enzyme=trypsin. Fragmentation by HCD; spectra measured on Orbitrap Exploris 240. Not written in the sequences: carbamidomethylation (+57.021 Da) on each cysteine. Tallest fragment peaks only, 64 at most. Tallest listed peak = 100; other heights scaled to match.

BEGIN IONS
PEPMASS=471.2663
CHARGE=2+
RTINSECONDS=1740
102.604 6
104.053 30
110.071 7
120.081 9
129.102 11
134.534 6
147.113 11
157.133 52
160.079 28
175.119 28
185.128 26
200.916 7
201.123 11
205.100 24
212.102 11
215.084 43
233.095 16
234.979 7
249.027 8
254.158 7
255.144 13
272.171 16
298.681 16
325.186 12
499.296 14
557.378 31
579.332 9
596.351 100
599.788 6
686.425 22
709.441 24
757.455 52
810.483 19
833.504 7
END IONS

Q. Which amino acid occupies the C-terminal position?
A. R, that is, arginine.

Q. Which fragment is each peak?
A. 175.119 y1; 272.171 y2; 499.296 y4; 596.351 y5; 298.681 y5^2; 709.441 y6; 810.483 y7; 233.095 b2; 255.144 y2-NH3; 215.084 b2-H2O; 205.100 a2; 212.102 internal PN; 325.186 internal LPN; 104.053 imm(M)

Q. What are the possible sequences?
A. MTLPNLPR
Certainty: confident

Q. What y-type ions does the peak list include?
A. y1, y2, y4, y5, y6 and y7.